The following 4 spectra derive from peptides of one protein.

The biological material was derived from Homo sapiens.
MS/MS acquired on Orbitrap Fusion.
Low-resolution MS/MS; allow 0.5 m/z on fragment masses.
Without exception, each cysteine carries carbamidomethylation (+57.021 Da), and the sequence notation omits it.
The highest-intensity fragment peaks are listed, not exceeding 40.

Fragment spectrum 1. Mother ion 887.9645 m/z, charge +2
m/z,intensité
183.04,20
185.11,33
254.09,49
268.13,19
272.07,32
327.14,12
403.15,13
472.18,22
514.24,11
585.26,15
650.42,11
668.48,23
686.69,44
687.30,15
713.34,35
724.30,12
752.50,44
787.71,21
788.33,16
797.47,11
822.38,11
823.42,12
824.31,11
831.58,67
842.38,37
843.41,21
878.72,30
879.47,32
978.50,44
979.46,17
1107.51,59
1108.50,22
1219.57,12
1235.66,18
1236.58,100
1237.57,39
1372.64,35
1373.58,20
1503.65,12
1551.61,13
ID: ISAMK(+8)EEK(+8)EQLSAER(+10)
Match probability: 0.99
Peak assignments:
b2-H2O	183.04
y1	185.11
b3-H2O	254.09
b3	272.07
b4	403.15
y4	472.18
y5	585.26
b6-H2O	650.42
b6	668.48
y11²⁺	686.69
y6	713.34
y12²⁺	752.50
y13²⁺	788.33
b7	797.47
y14-H2O²⁺	822.38
y14²⁺	831.58
y7	842.38
y7 isotope	843.41
prec-H2O²⁺	878.72
y8	978.50
y8 isotope	979.46
y9	1107.51
y9 isotope	1108.50
y10-NH3	1219.57
y10	1236.58
y10 isotope	1237.57
y11	1372.64
y11 isotope	1373.58
y12	1503.65

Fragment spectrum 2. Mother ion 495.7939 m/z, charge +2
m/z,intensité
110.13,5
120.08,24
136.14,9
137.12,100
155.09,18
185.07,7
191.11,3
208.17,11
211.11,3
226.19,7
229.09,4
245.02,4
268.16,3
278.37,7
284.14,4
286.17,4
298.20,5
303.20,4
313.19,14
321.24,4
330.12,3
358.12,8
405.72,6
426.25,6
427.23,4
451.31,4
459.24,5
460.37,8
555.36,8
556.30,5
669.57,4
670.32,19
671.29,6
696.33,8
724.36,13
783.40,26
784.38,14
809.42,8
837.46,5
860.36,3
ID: AK(+8)LDELSAK(+8)
Match probability: 0.99
Peak assignments:
y1-H2O	137.12
y1	155.09
b2-NH3	191.11
b2	208.17
y2	226.19
b3-H2O	303.20
y3	313.19
b3	321.24
y4	426.25
y8²⁺	460.37
y5	555.36
y6	670.32
y6 isotope	671.29
y7	783.40
y7 isotope	784.38

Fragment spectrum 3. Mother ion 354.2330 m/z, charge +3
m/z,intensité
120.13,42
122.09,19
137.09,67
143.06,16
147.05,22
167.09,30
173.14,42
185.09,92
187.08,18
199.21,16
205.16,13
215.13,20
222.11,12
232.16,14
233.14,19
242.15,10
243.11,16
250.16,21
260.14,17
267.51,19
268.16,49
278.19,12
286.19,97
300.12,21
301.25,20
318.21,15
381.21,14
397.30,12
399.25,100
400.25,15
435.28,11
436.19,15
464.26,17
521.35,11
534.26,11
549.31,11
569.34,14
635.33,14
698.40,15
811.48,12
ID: IK(+8)LEGIITR(+10)
Match probability: 0.99
Peak assignments:
y1-H2O	167.09
y1	185.09
a2	222.11
b2-H2O	232.16
b2-NH3	233.14
b2	250.16
y2-H2O	268.16
y2	286.19
y3-H2O	381.21
y3	399.25
y3 isotope	400.25
b5	549.31
y5	569.34
y6	698.40
y7	811.48

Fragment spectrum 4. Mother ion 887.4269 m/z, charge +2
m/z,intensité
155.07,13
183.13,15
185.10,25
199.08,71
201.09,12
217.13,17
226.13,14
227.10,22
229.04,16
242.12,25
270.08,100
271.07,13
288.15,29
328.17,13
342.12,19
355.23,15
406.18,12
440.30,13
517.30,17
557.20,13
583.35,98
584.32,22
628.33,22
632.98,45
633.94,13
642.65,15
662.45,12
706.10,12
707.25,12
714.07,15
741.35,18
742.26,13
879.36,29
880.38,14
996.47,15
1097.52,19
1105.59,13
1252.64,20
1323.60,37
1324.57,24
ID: DTAYPETNDAIPMISK(+8)
Match probability: 0.99
Peak assignments:
y1	155.07
b2-H2O	199.08
b2	217.13
y2	242.12
b3-H2O	270.08
b3	288.15
y3	355.23
y5	583.35
y5 isotope	584.32
y12²⁺	662.45
prec-NH3²⁺	879.36
y9	996.47
y10	1097.52
y12	1323.60
y12 isotope	1324.57

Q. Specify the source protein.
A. Structural maintenance of chromosomes protein 3 (SMC3, Q9UQE7).

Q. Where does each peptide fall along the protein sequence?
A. AKLDELSAK (237-245), ISAMKEEKEQLSAER (281-295), DTAYPETNDAIPMISK (597-612), IKLEGIITR (819-827).

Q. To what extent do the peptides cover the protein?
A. A total of 49 of 1217 residues (4%).